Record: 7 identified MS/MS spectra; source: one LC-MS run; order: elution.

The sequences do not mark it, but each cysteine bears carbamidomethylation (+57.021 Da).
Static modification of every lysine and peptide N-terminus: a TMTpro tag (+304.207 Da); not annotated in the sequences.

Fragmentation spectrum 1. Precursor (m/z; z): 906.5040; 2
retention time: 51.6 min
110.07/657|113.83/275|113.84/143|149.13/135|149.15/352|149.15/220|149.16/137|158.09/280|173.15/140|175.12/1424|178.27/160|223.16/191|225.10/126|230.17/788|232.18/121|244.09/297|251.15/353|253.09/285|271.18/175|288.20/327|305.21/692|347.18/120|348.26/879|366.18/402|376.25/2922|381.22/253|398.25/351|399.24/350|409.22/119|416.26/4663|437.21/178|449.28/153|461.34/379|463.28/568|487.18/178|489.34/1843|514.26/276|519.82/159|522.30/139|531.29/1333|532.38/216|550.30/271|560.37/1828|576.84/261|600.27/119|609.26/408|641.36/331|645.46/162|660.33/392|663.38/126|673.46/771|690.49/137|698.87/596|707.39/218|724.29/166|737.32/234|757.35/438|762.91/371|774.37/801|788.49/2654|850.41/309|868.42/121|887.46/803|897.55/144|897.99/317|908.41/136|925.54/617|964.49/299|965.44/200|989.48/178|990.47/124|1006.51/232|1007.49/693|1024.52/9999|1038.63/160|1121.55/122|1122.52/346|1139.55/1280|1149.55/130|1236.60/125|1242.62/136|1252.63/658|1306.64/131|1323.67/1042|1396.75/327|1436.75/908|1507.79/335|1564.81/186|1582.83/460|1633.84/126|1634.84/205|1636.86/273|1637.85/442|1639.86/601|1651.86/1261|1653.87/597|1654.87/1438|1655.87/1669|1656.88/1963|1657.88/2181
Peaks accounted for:
y8	1024.52
y3	416.26
b1	376.25
b5	788.49
b2	489.34
b3	560.37
y1	175.12
y4	531.29
y9	1139.55
y11	1323.67
y12	1436.75
a1	348.26
y7	887.46
y6	774.37
b4	673.46
y8-NH3	1007.49
tag ion	305.21
y10	1252.63
imm H	110.07
b6	925.54
b10++	698.87
b6++	463.28
y6-NH3	757.35
int IDH	366.18
y5	660.33
a2	461.34
b11++	762.91
int HL	251.15
y3-H2O	398.25
y3-NH3	399.24
y9-NH3	1122.52
b9++	641.36
y2	288.20
b10	1396.75
precursor-NH3++	897.99
int NE	244.09
int DH	253.09
y1-NH3	158.09
y4-NH3	514.26
b8++	576.84
y8-H2O	1006.51
a3	532.38
int HL-CO	223.16
int AIDH	437.21
int NEDQ	487.18
y2-NH3	271.18
a4	645.46
b7	1038.63
b7++	519.82
a6	897.55
y11-NH3	1306.64
int DH-CO	225.10
Interpretation: ALAIDHLNEDQLR, 0.99
Cleavages seen: 12 of 12 | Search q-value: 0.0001

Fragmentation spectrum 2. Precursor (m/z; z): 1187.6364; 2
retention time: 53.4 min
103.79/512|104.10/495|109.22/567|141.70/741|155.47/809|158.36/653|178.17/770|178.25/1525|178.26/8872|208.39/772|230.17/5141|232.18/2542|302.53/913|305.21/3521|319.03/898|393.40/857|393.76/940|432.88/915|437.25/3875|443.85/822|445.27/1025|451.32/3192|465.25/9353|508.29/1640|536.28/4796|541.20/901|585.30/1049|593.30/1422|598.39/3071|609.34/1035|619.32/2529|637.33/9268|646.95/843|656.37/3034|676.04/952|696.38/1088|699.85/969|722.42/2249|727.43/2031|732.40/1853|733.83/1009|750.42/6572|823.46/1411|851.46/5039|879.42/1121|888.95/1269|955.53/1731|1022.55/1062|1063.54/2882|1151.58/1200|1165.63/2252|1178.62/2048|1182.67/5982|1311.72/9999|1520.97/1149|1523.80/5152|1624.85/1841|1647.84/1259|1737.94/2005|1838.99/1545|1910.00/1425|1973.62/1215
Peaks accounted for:
y8	1311.72
b1	465.25
b3	637.33
b4	750.42
y7	1182.67
y10	1523.80
b5	851.46
b2	536.28
a1	437.25
tag ion	305.21
y1	451.32
y2	598.39
y8++	656.37
b7	1063.54
b3-H2O	619.32
a4	722.42
precursor-H2O++	1178.62
y3	727.43
y12	1737.94
b4-H2O	732.40
y11	1624.85
a2	508.29
y13	1838.99
y14	1910.00
a5	823.46
b13++	888.95
b12	1647.84
a3	609.34
Interpretation: CATITPDEARVEEFK, 0.99
Cleavages seen: 10 of 14 | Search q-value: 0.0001

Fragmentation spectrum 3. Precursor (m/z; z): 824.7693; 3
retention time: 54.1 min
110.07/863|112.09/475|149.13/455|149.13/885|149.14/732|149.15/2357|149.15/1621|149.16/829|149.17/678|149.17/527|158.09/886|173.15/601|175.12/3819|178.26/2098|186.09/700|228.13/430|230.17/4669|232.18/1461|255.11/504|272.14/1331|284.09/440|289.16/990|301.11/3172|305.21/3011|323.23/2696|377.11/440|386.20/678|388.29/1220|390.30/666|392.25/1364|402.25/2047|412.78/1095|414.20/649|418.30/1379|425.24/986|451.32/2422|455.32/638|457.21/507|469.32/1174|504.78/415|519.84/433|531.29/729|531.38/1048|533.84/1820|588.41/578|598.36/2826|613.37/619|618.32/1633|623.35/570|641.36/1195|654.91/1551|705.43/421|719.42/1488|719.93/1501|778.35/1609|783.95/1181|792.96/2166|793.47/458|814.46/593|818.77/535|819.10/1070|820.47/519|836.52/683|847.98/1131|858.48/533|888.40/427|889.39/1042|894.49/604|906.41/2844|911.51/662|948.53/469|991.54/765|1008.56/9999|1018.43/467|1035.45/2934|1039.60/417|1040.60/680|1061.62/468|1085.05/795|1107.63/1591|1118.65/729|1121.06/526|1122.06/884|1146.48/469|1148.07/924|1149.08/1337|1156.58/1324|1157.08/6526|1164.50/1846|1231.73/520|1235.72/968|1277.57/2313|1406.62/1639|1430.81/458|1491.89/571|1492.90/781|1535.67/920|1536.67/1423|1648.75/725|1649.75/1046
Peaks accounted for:
y1	175.12
tag ion	305.21
y8	1035.45
y7	906.41
b5++	598.36
y10	1277.57
y3	402.25
y9	1164.50
b4++	533.84
y11	1406.62
y5	618.32
y6	778.35
b6++	654.91
b7++ 13C	719.93
b7++	719.42
y12 13C	1536.67
b1	392.25
y2-NH3	272.14
b8++	783.95
b3++	469.32
b9++	847.98
b2++	412.78
precursor-H2O+++ 13C	819.10
y13 13C	1649.75
y7-NH3	889.39
y2	289.16
y12	1535.67
y1-NH3	158.09
y4	531.29
y13	1648.75
precursor-H2O+++	818.77
imm R-NH3	112.09
y9-H2O	1146.48
y8-NH3	1018.43
int CSE	377.11
y7-H2O	888.40
Interpretation: SKIEELEEQCSEINR, 0.99
Cleavages seen: 14 of 14 | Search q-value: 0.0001

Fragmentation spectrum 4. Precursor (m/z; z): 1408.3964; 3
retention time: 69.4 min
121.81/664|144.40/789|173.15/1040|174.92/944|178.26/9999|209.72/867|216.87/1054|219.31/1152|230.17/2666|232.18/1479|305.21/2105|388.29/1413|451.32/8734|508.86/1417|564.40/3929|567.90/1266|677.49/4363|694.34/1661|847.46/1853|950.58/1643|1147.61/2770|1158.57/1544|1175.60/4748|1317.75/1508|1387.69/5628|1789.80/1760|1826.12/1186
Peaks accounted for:
y1	451.32
b9	1387.69
b7	1175.60
y3	677.49
y2	564.40
a7	1147.61
tag ion	305.21
b4	847.46
b13	1789.80
b9++	694.34
y6	950.58
b7-NH3	1158.57
Interpretation: QREEQAEPDGTEDADKSAYLM(ox)GLNSADLLK, 0.90
Cleavages seen: 8 of 29 | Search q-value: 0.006

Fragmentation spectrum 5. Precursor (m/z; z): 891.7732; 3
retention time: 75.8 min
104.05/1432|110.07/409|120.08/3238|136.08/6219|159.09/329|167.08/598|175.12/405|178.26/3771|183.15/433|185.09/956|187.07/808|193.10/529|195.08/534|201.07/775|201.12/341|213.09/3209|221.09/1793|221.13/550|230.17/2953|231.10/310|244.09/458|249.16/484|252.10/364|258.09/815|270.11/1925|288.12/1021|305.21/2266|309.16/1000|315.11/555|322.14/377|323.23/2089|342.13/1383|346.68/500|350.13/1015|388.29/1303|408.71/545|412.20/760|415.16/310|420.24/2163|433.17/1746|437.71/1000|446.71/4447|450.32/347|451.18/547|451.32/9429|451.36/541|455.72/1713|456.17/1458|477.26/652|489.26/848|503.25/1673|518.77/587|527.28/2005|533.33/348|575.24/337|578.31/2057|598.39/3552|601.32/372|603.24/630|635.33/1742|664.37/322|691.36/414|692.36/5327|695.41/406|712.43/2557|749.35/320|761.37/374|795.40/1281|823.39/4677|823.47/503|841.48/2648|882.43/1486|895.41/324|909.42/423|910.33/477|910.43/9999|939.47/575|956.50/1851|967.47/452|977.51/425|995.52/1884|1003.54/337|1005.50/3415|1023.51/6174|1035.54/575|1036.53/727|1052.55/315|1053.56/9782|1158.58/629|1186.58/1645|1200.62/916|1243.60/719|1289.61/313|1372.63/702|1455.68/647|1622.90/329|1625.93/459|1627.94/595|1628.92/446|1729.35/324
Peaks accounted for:
b7	910.43
y6	1053.56
y1	451.32
imm Y	136.08
b8	1023.51
b5	692.36
b6	823.39
y2	598.39
b8-H2O	1005.50
imm F	120.08
int PD	213.09
y4	841.48
y3	712.43
tag ion	305.21
b1	420.24
b3	578.31
y6++	527.28
int GET-H2O	270.11
a8	995.52
y5	956.50
int YG	221.09
b4	635.33
b9	1186.58
a7	882.43
int PDEN	456.17
imm M	104.05
int PDE	342.13
a6	795.40
int GET	288.12
int YGE	350.13
int PD-CO	185.09
y7	1200.62
int GE	187.07
y6-NH3	1036.53
b10	1243.60
b11	1372.63
b2	477.26
b12-H2O	1455.68
int PDENF	603.24
a9	1158.58
y6-NH3++	518.77
y6-H2O	1035.54
y5-NH3	939.47
int YGET	451.18
int YG-CO	193.10
y4-H2O	823.47
int EN	244.09
y3-NH3	695.41
int SI	201.12
int ET	231.10
Interpretation: DGTGGMSIYGETFPDENFK, 0.99
Cleavages seen: 18 of 18 | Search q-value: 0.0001

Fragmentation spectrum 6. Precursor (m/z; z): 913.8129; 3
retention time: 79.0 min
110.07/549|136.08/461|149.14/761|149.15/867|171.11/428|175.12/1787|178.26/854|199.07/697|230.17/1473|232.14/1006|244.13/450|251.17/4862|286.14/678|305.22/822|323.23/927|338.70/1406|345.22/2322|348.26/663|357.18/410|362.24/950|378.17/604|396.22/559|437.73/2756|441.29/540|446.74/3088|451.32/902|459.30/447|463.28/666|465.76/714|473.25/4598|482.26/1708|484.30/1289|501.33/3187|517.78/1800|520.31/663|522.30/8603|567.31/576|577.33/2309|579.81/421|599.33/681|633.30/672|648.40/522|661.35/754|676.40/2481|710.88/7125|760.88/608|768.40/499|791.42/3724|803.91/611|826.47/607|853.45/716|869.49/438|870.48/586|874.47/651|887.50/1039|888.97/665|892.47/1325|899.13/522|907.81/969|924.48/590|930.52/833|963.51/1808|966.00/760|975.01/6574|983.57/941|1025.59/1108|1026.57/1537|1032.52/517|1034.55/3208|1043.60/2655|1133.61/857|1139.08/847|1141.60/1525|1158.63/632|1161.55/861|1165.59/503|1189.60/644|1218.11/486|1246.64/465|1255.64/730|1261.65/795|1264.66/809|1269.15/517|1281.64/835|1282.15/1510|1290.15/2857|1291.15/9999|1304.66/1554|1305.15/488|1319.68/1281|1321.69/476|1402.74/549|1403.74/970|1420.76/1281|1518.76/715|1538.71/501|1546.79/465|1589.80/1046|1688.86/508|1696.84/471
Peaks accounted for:
y9++	522.30
y12++	710.88
y18++	975.01
y4++	251.17
b6	791.42
b9	1034.55
y4	501.33
y9	1043.60
b5	676.40
y3	345.22
b4	577.33
b8	963.51
y1	175.12
y11-NH3	1304.66
y9-NH3	1026.57
y10-NH3	1141.60
b7	892.47
y4-NH3	484.30
y12	1420.76
b12	1319.68
y9-H2O	1025.59
y14-NH3	1589.80
y2	232.14
y12-NH3	1403.74
precursor-H2O+++	907.81
b1	362.24
b10	1133.61
y22++	1139.08
y8	930.52
tag ion	305.22
y18-H2O++	966.00
y11++	661.35
y15++	853.45
y13-NH3	1518.76
y8++	465.76
y5-NH3	599.33
int VAD	286.14
b2	463.28
y16++	888.97
b3	520.31
b7-H2O	874.47
y23++	1189.60
y10	1158.63
y14++	803.91
int DVY	378.17
y17++	924.48
y12-H2O	1402.74
a5	648.40
y19++	1032.52
y15-NH3	1688.86
y13++	768.40
y11	1321.69
b15	1696.84
imm Y	136.08
int TAA	244.13
int AV	171.11
y10++	579.81
int AVAD	357.18
Interpretation: GTGGVDTAAVADVYDISNIDRIGR, 0.99
Cleavages seen: 20 of 23 | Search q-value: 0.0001

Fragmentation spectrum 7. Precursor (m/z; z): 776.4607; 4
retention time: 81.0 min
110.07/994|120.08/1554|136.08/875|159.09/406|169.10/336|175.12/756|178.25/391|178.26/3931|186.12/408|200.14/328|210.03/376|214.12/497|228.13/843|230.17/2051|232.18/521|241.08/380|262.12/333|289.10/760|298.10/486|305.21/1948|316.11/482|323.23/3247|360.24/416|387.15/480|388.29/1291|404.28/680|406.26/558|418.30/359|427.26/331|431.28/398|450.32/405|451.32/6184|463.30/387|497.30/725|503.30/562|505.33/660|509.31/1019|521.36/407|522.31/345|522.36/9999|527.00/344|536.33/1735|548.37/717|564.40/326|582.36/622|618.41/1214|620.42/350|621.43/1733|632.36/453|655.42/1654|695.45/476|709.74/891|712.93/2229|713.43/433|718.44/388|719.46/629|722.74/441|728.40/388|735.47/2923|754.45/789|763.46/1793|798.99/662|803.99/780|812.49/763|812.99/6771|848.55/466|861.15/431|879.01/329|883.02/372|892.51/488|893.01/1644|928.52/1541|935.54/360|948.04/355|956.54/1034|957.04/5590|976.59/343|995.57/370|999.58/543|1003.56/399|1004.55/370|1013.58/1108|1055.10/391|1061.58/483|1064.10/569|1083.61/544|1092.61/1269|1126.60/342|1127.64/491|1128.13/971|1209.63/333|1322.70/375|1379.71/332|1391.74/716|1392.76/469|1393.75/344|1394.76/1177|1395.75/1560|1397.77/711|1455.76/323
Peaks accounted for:
y2	522.36
b10++	812.99
y1	451.32
b13++	957.04
y4	735.47
b8++	712.93
tag ion	305.21
b9++	763.46
y3	621.43
b7++	655.42
b11++	893.01
b12++	928.52
b16++	1092.61
b3	618.41
b14++	1013.58
b17++	1128.13
int IN	228.13
b9-H2O++	754.45
b10-H2O++	803.99
int CAG	289.10
b2	505.33
b4	719.46
b15++	1064.10
b1	406.26
b16-H2O++	1083.61
int NV	214.12
y5	848.55
int NV-CO	186.12
b15-H2O++	1055.10
y4-NH3	718.44
b13-H2O++	948.04
int IN-CO	200.14
Interpretation: TVLTGTKDTVCAGLTGAINVAK, 0.99
Cleavages seen: 19 of 21 | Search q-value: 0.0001

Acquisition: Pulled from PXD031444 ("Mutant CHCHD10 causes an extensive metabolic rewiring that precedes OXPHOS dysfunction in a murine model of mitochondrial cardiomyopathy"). The origin of the sample is Mus musculus. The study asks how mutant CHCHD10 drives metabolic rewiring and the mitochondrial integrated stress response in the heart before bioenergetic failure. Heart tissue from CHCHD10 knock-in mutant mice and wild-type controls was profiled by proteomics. Recorded for this sample: material: heart. Cleavage enzyme: trypsin. Tandem mass spectra were obtained on Orbitrap Fusion Lumos by means of HCD fragmentation.